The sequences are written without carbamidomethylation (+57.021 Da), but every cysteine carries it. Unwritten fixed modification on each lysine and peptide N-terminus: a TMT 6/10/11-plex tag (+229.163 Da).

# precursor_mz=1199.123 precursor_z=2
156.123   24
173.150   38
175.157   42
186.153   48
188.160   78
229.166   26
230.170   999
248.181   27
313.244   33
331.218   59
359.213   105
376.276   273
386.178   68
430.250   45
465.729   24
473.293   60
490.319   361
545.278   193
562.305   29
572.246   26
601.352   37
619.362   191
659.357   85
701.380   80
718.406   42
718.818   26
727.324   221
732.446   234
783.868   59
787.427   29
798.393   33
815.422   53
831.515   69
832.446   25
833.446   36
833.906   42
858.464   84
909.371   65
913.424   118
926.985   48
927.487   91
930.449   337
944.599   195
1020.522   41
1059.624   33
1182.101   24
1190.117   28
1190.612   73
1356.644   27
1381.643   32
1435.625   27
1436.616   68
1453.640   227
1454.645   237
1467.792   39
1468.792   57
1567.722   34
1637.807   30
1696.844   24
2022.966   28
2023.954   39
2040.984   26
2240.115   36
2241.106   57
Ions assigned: 230.170: cleaved tag | 331.218: a1 | 359.213: b1 | 376.276: y1 | 386.178: DRN internal | 430.250: b2 | 473.293: y2-NH3 | 490.319: y2 | 545.278: b3 | 601.352: y3-H2O | 619.362: y3 | 701.380: b4 | 718.818: b11-NH3²⁺ | 727.324: b11²⁺ | 732.446: y4 | 783.868: b12²⁺ | 787.427: a5 | 798.393: b5-NH3 | 815.422: b5 | 831.515: y5 | 913.424: b6-NH3 | 926.985: y14²⁺ | 927.487: y14²⁺ 13C | 930.449: b6 | 944.599: y6 | 1059.624: y7 | 1190.117: precursor-H2O²⁺ | 1190.612: precursor-NH3²⁺ | 1435.625: b11-H2O | 1436.616: b11-NH3 | 1453.640: b11 | 1454.645: b11 13C | 1467.792: y11 | 1468.792: y11 13C
Leading candidate: EADRNDSGTYDLVLENK, high, 99%
Mods: only the fixed ones
Elemental formula: C96[13C]8H167N25[15N]2O37
Theoretical neutral mass: 2396.2225 Da
Intensity explained: 80%
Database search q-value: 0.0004

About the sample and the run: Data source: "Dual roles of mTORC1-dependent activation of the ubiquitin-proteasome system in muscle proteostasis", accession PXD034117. Species: Mus musculus. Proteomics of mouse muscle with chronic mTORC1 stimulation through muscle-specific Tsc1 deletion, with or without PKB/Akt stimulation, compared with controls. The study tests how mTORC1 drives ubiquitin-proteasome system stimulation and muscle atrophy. Conditions of this sample: material: skeletal muscle. The proteins had been digested by trypsin. Measurements were performed with Q Exactive HF as the instrument.